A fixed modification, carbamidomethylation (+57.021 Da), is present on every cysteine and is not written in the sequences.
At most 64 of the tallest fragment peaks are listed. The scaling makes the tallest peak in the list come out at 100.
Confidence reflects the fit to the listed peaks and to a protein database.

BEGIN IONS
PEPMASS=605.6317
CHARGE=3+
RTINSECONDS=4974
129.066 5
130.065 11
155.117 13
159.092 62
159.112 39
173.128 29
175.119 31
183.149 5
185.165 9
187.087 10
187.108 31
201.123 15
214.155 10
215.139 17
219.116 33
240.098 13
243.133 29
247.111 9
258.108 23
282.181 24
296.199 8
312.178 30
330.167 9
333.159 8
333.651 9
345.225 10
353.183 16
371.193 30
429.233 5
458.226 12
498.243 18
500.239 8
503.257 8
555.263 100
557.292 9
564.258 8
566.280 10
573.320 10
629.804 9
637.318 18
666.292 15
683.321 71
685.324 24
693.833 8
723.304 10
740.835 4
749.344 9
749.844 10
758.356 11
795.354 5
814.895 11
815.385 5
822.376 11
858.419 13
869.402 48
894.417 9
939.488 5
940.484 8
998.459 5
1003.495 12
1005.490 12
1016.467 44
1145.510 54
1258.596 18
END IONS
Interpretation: VSLEQIEFWQGGEHR (very high)
Chemical formula: C81H119N23O25
Precursor error: -0.8 ppm
Matched intensity: 79%
Bonds covered: 13 of 14
Taxon: Escherichia coli
Observed mass: 1813.873 Da
Residues the ladder does not order: G12-E13
Explained peaks:
ion	m/z
immonium W	159.092
a2	159.112
SL-CO internal	173.128
y1	175.119
b2	187.108
SL internal	201.123
LE-CO internal	215.139
EQ-H2O internal	240.098
LE internal	243.133
EQ internal	258.108
b3-H2O	282.181
y2	312.178
SLE internal	330.167
y6-H2O^2	333.159
y6-NH3^2	333.651
LEQ-H2O internal	353.183
LEQ internal	371.193
b4	429.233
SLEQ internal	458.226
y4	498.243
EQIE internal	500.239
y5	555.263
b5	557.292
y9-H2O^2	564.258
y10^2	629.804
y6-NH3	666.292
y6	683.321
y11-NH3^2	685.324
y11^2	693.833
y12-H2O^2	749.344
y12-NH3^2	749.844
y12^2	758.356
y13^2	814.895
y14^2	858.419
y7	869.402
y8-H2O	998.459
y8	1016.467
y9	1145.510
y10	1258.596

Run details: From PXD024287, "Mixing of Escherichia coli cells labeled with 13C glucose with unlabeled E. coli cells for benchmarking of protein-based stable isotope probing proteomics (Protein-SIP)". Derived from Escherichia coli. Conditions of this sample: strain: K-12; material: cell pellet; medium: M9 minimal medium with glucose. Proteins were cut into peptides with trypsin. The measurements used Q Exactive Plus as the mass spectrometer and HCD for fragmentation.